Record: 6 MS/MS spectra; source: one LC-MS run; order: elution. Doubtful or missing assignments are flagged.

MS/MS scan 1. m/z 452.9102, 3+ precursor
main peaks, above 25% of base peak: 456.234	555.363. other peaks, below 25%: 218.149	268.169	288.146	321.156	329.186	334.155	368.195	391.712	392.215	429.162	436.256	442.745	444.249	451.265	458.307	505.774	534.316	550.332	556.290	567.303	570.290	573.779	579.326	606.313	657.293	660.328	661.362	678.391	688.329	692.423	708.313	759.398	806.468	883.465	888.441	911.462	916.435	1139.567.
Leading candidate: QIS[Dehydrated]SLRDEVEAK, probability 0.15 or QISS[Dehydrated]LRDEVEAK, probability 0.10 or QISSLRD[Dehydrated]EVEAK, probability 0.10
These differ only in where the modification sits.
Observed mass: 1355.709 Da
Labelled peaks (first sequence): b8^2 = 456.234, b10^2 = 570.290, b9^2 = 505.774, b8 = 911.462, a8 = 883.465, y2 = 218.149, y3-18 = 329.186, b7^2 = 391.712, b10 = 1139.567, y11-17^2 = 606.313

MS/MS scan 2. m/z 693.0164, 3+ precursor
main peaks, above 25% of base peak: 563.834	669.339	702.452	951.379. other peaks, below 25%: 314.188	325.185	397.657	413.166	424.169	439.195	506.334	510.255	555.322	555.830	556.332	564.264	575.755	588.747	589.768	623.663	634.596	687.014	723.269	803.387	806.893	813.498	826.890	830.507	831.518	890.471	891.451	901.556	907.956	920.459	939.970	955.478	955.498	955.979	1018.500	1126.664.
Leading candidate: APPSVFAEVPQAQPVLVFK + an iron(III) ion in place of three protons (+52.911 Da) (site open), probability 0.40
Observed mass: 2076.027 Da
Labelled peaks: y6 = 702.452, y18^3 = 669.339, y10^2 = 563.834, b9 = 951.379, y8 = 901.556, y10-17^2 = 555.322, y4 = 506.334, y7 = 830.507, int VPQ = 325.185, y10 = 1126.664, precursor-18^3 = 687.014

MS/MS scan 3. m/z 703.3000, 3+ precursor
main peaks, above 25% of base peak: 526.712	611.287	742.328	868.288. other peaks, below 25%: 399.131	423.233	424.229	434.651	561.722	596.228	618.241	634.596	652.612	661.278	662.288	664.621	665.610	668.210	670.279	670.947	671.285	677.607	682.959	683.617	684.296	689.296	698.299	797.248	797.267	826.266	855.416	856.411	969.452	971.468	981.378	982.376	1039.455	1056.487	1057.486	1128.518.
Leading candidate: VPSTETEALASNLMGMFEK plus an iron(III) ion in place of three protons (+52.911 Da), site not determined, probability 0.90
Observed mass: 2106.878 Da
Labelled peaks: y6 = 742.328, y5 = 611.287, b8 = 868.288, y7 = 855.416, y8 = 969.452, y18^3 = 670.279, b9 = 981.378, b7 = 797.248, y9-17 = 1039.455, b6 = 668.210, y9 = 1056.487

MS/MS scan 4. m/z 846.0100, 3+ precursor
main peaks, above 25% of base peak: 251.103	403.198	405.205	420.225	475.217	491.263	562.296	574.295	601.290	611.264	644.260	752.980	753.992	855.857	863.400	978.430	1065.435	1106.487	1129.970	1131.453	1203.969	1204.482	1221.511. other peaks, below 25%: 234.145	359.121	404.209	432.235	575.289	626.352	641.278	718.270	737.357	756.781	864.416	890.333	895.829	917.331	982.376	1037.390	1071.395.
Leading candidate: DYPVVSIEDPFDQDDWAAWSK with an iron(III) ion in place of three protons (+52.911 Da) (unlocalised), probability 0.90
Observed mass: 2535.008 Da
Labelled peaks: a2 = 251.103, y5 = 562.296, y8 = 978.430, y4 = 491.263, y10 = 1221.511, y3-17 = 403.198, y10-17 = 1204.482, y9 = 1106.487, y7 = 863.400, y10^2 = 611.264, b5 = 574.295, y3 = 420.225, b4 = 475.217, y2 = 234.145, b9 = 1071.395, int DQD = 359.121, int PFDQDD = 718.270

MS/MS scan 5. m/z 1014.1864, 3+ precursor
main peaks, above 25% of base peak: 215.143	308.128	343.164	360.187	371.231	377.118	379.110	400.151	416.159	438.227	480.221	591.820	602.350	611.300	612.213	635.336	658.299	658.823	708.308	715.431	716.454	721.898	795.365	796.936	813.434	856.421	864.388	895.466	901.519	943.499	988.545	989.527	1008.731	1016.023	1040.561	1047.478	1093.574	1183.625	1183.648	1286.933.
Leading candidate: no reliable match
Observed mass: 3039.537 Da

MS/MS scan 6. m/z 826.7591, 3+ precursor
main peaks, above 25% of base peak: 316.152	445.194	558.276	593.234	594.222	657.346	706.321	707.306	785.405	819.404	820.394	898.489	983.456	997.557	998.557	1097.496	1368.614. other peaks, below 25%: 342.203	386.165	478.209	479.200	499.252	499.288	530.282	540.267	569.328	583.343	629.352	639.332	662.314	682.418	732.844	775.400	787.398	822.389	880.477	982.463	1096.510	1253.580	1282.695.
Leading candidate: SEVELVQLVIDGVN[Deamidated]YLIDC[Propionamide]ER, probability 0.90
Calculated monoisotopic mass: 2477.2360 Da
Mass error: +7.9 ppm
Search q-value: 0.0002
Observed mass: 2477.255 Da
Residues the ladder does not order: S1-V3, C19-R21
Labelled peaks: b5 = 558.276, y5 = 706.321, b8 = 898.489, y4 = 593.234, b6 = 657.346, b7 = 785.405, b4 = 445.194, y8 = 1097.496, y6 = 819.404, b9 = 997.557, b3 = 316.152, y11 = 1368.614, b5-18 = 540.267, y10 = 1253.580, int VEL = 342.203, b8-18 = 880.477, y7 = 982.463, a5 = 530.282, a6 = 629.352, y12-17^2 = 732.844, b6-18 = 639.332, b12 = 1282.695, y3 = 478.209

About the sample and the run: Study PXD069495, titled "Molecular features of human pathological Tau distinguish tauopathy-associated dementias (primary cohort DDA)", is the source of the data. The material is from Homo sapiens. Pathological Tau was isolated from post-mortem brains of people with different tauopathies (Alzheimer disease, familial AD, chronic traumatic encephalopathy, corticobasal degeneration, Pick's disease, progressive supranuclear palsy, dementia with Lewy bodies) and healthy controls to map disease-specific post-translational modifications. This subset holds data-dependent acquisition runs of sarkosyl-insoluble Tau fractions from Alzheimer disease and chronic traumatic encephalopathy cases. Peptides were generated by digestion with trypsin. Acquisition was done on timsTOF Pro.